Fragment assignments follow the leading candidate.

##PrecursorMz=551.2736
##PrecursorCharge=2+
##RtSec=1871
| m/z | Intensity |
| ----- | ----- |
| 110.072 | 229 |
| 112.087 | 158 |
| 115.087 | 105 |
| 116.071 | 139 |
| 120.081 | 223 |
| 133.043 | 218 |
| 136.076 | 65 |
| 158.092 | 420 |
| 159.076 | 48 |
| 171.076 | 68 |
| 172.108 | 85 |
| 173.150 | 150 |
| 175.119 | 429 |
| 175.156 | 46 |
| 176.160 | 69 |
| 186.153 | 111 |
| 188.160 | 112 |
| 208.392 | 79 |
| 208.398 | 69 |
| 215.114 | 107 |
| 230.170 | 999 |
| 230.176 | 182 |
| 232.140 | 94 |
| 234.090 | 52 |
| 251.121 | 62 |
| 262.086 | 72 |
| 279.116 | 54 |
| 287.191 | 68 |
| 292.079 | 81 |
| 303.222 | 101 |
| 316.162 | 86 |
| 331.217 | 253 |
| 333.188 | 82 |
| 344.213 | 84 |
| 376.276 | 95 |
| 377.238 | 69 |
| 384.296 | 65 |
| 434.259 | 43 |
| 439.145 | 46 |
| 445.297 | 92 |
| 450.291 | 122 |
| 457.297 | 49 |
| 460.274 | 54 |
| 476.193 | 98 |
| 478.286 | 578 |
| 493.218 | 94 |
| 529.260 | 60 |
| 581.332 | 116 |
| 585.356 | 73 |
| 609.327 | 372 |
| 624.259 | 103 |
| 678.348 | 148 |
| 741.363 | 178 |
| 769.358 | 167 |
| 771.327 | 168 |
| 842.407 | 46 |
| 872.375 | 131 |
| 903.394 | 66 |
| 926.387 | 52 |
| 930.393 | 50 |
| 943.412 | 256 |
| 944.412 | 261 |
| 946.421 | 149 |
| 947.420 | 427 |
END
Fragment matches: 112.087 [R-NH3 immonium], 120.081 [F immonium], 133.043 [C(cam) immonium], 158.092 [y1-NH3], 175.119 [y1], 215.114 [y2-NH3], 230.170 [cleaved tag], 232.140 [y2], 303.222 [a1], 316.162 [y3-NH3], 331.217 [b1], 333.188 [y3], 439.145 [internal FMC[+57.0215]], 450.291 [a2], 460.274 [b2-H2O], 476.193 [y4-NH3], 478.286 [b2], 493.218 [y4], 581.332 [a3], 609.327 [b3], 624.259 [y5], 741.363 [a4], 769.358 [b4], 771.327 [y6]
Peptide: [+229.1629]-TFMC[+57.0215]TGR, near certain, 99%
Mods: a TMT 6/10/11-plex tag on the N-terminus and carbamidomethylation on C4; Chemical formula: C43[13C]4H77N12[15N]O13S2; Error: +1.5 ppm; Backbone bonds with an ion: 6 of 6; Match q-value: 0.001; From protein: Delta(24)-sterol reductase (DHCR24, Q15392); Stretches of unproven order: none

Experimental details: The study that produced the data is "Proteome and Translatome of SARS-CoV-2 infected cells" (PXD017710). The origin of the sample is Homo sapiens. Sample conditions: run type: fraction series; material: cells; fraction: 7. Digestion of the proteins employed trypsin. The measurements used Q Exactive HF as the mass spectrometer and HCD for fragmentation.